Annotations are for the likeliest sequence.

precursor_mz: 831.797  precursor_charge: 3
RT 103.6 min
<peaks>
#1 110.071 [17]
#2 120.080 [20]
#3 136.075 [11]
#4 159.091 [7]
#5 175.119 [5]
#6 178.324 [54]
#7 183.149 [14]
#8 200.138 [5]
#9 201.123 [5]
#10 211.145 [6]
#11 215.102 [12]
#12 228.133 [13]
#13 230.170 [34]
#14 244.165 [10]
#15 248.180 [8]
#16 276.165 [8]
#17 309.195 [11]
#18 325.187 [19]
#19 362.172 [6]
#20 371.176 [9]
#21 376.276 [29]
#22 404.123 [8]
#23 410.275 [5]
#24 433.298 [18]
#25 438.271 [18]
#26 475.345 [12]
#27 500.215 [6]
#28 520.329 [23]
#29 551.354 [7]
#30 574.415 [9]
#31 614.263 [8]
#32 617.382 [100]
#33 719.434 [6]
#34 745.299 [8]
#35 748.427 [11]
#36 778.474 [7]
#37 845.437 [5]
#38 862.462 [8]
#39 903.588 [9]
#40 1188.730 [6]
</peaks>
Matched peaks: int LP-CO at 183.149 | a2 at 200.138 | int LP at 211.145 | b2 at 228.133 | whole tag at 230.170 | y4^2+ at 309.195 | int NLP at 325.187 | int PLC[Carbamidomethyl] at 371.176 | y1 at 376.276 | int C[Carbamidomethyl]EN at 404.123 | a4 at 410.275 | y2 at 433.298 | b4 at 438.271 | int PLC[Carbamidomethyl]E at 500.215 | y3 at 520.329 | b5 at 551.354 | int PLC[Carbamidomethyl]EN at 614.263 | y4 at 617.382 | int PLC[Carbamidomethyl]ENM at 745.299 | y5 at 748.427 | y6-NH3 at 845.437 | y6 at 862.462
Proposed peptide: LNLPINIIGLAPLC[Carbamidomethyl]ENMPSGK[TMT6plex], probability 0.98
PTMs: carbamidomethylation on C14 and a TMT 6/10/11-plex tag on K21; Theoretical neutral mass: 2492.3698 Da; Bonds covered: 9 of 20; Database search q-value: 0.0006; Taxon: Homo sapiens; Observed mass: 2492.369 Da; Residues whose order the peaks leave open: L1-N2, L3-P4, N6-E15

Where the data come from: The specimen is from Homo sapiens. Sample details: material: cultured cells. For digestion, trypsin was used. Note that the data were acquired on Orbitrap Fusion Lumos with HCD fragmentation.